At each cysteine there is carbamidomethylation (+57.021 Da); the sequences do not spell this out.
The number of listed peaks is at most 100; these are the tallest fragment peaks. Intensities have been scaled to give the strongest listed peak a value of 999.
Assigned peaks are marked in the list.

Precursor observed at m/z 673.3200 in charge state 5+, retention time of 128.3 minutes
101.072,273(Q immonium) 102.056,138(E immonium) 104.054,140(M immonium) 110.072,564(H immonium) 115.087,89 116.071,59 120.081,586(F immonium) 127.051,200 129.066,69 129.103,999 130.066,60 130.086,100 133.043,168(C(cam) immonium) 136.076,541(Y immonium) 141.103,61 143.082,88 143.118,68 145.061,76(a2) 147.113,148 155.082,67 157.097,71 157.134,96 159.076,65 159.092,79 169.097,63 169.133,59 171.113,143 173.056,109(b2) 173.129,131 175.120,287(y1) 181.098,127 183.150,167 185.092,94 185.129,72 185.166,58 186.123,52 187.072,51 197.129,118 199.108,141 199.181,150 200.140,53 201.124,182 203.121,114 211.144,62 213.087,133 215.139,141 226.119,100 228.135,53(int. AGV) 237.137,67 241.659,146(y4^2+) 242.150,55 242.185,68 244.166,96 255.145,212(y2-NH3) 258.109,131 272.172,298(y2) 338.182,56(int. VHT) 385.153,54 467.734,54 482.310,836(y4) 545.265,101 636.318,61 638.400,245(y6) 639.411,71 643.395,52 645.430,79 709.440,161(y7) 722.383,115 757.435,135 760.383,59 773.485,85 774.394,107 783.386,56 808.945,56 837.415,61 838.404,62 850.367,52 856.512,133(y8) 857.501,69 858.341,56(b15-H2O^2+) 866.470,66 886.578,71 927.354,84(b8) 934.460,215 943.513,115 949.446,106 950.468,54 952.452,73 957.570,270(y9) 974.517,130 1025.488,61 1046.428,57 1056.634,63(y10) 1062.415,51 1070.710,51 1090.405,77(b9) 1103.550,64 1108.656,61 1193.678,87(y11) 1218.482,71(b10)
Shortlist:
1) GDSTYRCSYQPTMEGVHTVHVTFAGVPIPR (90%)
PTMs: only the fixed ones; Chemical formula: C147H224N42O45S2; Calculated monoisotopic mass: 3361.5972 Da; Error: -10.0 ppm; Protein: Filamin-A (FLNA, P21333); Position in protein: 438-467; Protein's organism: Homo sapiens

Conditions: The sample comes from Homo sapiens. Recorded for this sample: material: peripheral blood mononuclear cells; treatment: inflammatory stimulation; extract: nuclear proteins; method: Q Exactive LC-MS/MS. Protein digestion was performed with trypsin. For these spectra the fragmentation method was HCD.